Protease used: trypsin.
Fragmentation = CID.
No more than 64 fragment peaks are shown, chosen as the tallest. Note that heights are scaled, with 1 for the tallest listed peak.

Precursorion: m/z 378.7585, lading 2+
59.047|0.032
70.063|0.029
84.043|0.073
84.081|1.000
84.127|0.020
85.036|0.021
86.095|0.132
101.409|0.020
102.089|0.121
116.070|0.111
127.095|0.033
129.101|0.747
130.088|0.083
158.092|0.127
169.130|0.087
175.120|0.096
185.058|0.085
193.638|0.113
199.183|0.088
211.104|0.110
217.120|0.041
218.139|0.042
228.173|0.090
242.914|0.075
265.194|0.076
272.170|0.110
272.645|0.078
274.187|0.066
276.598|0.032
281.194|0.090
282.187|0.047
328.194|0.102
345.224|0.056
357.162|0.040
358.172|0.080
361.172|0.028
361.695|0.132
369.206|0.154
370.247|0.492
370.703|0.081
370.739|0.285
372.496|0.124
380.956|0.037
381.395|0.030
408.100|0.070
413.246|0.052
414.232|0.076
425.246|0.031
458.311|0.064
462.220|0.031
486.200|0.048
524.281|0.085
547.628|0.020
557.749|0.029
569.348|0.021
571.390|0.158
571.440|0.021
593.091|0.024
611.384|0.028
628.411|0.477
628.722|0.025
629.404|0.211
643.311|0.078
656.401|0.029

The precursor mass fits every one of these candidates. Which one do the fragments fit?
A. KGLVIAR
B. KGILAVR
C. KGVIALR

B
The b and y ion matches total 4 for A, 6 for B and 3 for C.

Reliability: high, 99%
Assignments:
- 175.120: y1
- 274.187: y2
- 345.224: y3
- 458.311: y4
- 571.390: y5
- 628.411: y6
- 158.092: y1-NH3
- 328.194: y3-NH3
- 611.384: y6-NH3
- 281.194: b3-H2O
- 370.247: precursor-NH3²⁺
- 84.081: Imm-K-NH3
- 86.095: Imm-L/I